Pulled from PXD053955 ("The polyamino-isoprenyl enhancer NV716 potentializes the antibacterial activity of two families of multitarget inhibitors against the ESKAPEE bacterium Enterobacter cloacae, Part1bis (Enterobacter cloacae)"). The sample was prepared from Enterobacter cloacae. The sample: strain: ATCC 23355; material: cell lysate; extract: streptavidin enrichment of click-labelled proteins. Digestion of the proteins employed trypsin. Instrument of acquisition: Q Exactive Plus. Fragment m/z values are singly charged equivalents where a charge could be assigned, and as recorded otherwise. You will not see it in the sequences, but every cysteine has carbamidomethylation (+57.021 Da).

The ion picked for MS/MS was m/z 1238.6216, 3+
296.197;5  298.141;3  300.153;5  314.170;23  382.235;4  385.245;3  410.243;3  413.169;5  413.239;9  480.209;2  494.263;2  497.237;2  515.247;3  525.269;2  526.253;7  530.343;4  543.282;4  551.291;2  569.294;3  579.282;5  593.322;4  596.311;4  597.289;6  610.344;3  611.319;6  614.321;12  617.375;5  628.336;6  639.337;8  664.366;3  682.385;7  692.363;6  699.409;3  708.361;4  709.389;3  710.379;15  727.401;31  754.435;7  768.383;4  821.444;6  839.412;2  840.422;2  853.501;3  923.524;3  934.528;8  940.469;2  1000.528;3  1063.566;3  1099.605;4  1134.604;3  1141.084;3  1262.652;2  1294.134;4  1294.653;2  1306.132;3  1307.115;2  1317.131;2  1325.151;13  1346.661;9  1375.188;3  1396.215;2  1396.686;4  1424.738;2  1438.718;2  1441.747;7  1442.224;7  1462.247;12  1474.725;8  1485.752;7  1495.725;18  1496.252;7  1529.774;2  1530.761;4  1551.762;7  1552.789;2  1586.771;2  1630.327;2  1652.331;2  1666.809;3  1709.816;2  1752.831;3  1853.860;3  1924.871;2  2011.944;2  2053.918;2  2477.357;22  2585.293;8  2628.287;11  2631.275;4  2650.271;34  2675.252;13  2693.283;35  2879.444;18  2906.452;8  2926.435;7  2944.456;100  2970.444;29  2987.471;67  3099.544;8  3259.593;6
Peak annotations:
  296.197 PVV internal
  298.141 PAE internal
  300.153 AEV internal
  314.170 b3
  385.245 a4
  413.169 PAED internal
  413.239 b4
  526.253 PAEDL internal
  530.343 y4
  596.311 b6-H2O
  597.289 b6-NH3
  614.321 b6
  617.375 y5
  639.337 PAEDLI internal
  699.409 a7
  709.389 b7-H2O
  710.379 b7-NH3
  727.401 b7
  754.435 y6
  853.501 y7
  923.524 b9
  1000.528 y8
  1099.605 y9
  1262.652 y10
  1346.661 y24 2+
  1396.215 y25 2+
  1485.752 y27-NH3 2+
  1752.831 y15
  1853.860 y16
  1924.871 y17
  2053.918 y18
  2628.287 y24-CH4SO
  2675.252 y24-NH3
  2970.444 y27-NH3
  2987.471 y27
Ranking:
1. LAEVSNLPVVPAEDLIEATSDCGAYVM(+15.99)VHSALK(+43.01)R - 85%
PTMs: oxidation on M27 and carbamylation on K33; Chemical formula: C160H261N43O54S2; Precursor error: -0.3 ppm; Matched intensity: 40%; Backbone bonds with an ion: 17 of 33; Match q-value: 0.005